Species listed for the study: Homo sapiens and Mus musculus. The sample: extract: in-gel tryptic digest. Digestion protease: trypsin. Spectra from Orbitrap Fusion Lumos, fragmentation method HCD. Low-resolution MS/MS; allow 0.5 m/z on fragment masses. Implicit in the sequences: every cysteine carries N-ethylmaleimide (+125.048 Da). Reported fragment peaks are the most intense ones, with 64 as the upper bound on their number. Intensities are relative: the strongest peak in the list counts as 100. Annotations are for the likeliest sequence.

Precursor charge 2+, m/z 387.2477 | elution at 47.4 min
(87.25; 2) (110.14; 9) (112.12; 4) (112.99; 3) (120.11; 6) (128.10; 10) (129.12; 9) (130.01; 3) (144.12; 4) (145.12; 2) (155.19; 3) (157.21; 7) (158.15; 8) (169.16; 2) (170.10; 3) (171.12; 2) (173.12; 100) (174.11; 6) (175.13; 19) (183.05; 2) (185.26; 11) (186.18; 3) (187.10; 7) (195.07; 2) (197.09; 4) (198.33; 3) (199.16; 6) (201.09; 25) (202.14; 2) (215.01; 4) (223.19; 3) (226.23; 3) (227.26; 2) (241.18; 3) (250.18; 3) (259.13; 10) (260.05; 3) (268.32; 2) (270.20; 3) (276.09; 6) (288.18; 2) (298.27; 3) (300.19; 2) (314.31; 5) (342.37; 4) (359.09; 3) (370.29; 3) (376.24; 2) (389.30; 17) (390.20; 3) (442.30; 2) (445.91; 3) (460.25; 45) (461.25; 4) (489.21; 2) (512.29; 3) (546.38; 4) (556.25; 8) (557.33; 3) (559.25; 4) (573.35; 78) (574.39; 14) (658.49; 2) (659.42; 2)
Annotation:
ion	m/z
a2	173.12
y1	175.13
b2-18	183.05
b2	201.09
y2-17	259.13
y2	276.09
y3	389.30
y3 isotope	390.20
y4-18	442.30
y4	460.25
y4 isotope	461.25
y5	573.35
y5 isotope	574.39
Call: SLLAITR (prob. 25%) or SIIALTR (prob. 25%) or SLIALTR (prob. 25%) or SLLALTR (prob. 25%)
The sequence fits with Ile and with Leu.
Observed mass: 772.481 Da